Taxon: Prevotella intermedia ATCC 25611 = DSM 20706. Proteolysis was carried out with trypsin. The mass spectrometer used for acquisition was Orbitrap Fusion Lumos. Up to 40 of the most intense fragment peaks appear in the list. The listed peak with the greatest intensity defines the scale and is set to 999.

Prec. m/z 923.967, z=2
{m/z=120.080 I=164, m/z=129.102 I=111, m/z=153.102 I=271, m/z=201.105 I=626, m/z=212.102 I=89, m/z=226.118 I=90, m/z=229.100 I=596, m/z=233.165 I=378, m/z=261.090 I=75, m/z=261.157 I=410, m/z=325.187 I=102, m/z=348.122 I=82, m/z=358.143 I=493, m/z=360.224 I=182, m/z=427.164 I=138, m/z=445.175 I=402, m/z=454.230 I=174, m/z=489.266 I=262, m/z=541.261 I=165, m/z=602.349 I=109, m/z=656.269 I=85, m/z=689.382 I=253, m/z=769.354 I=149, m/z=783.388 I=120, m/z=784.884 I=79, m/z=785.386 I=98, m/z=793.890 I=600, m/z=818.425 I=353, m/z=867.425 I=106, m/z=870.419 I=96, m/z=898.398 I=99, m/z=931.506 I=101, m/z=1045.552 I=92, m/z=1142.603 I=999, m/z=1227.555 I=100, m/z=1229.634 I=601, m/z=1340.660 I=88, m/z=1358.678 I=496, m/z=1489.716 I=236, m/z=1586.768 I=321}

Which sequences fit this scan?
IFPMESPNIESIEVNK
Certainty: confident
Next best: none

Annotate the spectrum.
y10 1142.603, int PM-CO 201.105, y11 1229.634, y14²⁺ 793.890, int PM 229.100, int PME 358.143, b2 261.157, int PMES 445.175, a2 233.165, y7 818.425, b14 1586.768, y4 489.266, y6 689.382, y13 1489.716, y3 360.224, int PNIE 454.230, int PNIES 541.261, immonium F 120.080, y1-H2O 129.102, y5 602.349, y15²⁺ 867.425, int PNI 325.187, y8 931.506, y14-H2O²⁺ isotope 785.386, y9 1045.552, int PN 212.102, b12-H2O 1340.660, int PMESPN 656.269, int MES 348.122, y14-H2O²⁺ 784.884, int ME 261.090

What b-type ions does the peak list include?
b2 and b14.

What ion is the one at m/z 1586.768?
Ion b14 is the peak at m/z 1586.768: the first 14 residues (IFPMESPNIESIEV), charge 1+.

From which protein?
Large ribosomal subunit protein bL19 (rplS, A0A0S3UJ76), residues 73 to 88.

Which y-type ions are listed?
y3, y4, y5, y6, y7, y8, y9, y10, y11, y13, y14 and y15.